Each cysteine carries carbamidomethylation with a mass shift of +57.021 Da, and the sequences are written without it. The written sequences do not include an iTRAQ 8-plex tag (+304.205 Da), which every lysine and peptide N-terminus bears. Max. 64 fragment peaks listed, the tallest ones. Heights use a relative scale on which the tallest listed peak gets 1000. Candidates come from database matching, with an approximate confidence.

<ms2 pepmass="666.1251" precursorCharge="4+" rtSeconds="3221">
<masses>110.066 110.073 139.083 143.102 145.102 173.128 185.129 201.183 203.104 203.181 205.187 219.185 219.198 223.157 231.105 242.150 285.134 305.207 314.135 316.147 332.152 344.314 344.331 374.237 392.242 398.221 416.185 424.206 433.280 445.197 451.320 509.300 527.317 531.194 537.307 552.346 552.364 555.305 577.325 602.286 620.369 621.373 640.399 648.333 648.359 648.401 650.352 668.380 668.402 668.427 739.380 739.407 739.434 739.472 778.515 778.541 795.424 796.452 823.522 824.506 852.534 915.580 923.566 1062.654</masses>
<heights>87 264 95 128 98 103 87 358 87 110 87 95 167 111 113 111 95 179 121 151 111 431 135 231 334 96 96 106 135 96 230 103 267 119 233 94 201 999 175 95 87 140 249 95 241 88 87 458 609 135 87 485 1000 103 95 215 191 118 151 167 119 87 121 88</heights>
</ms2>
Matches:
- SYLALATETVDMFHILTK: 0.99
Molecular formula: C108[13C]14H197N27[15N]2O34S
Theoretical neutral mass: 2660.4709 Da
Precursor mass error: +0.2 ppm
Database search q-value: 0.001
Source protein: Ubiquitin conjugation factor E4 (UBE4B, A0ABI8A9F8)
Taxon: Felis catus
Observed mass: 2660.471 Da
Peak labels: {"110.073": "Imm-H", "185.129": "LA internal", "285.134": "FH internal", "392.242": "b1", "398.221": "FHI internal", "445.197": "ETVD internal", "451.320": "y1", "527.317": "a2", "537.307": "b2-H2O", "552.364": "y2", "555.305": "b2", "640.399": "a3", "668.402": "b3", "739.434": "b4", "778.541": "y4", "915.580": "y5", "923.566": "b6", "1062.654": "y6"}

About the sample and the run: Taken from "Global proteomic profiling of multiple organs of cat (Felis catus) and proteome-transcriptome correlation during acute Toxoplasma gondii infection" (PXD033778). In terms of species, the sample is from Felis catus. Digestion: trypsin. Analysis was carried out on TripleTOF 5600.